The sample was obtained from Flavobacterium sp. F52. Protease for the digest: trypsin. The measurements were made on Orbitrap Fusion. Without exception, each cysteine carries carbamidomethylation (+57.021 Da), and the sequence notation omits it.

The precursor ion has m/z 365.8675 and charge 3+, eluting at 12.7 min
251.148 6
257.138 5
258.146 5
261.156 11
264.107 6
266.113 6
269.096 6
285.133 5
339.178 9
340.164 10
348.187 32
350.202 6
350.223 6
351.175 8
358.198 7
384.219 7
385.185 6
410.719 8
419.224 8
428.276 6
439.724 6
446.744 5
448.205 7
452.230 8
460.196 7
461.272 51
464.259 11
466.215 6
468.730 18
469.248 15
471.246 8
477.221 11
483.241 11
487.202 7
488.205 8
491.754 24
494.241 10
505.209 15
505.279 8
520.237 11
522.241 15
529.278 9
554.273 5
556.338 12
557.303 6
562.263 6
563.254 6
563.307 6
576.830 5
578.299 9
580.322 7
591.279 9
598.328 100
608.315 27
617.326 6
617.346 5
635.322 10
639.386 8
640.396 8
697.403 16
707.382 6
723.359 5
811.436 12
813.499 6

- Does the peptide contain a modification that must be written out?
  Negative.

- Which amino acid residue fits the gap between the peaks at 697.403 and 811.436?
  They sit 114.033 apart, and that matches asparagine (N) (residue mass 114.043).

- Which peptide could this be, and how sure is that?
  1) IGNNVHISGGK (high)

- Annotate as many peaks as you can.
  258.146 ISG internal, 261.156 y3, 348.187 y4, 351.175 NVH internal, 385.185 GNNV internal, 461.272 y5, 464.259 NVHI internal, 483.241 y10-17^2, 491.754 y10^2, 580.322 y6-18, 598.328 y6, 617.326 b6-18, 635.322 b6, 697.403 y7, 811.436 y8

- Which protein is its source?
  Glucose-1-phosphate adenylyltransferase (NU08_2372, A0A444VZ66, Flavobacterium anhuiense), residues 384 to 394; number of other genes with the same peptide: 2.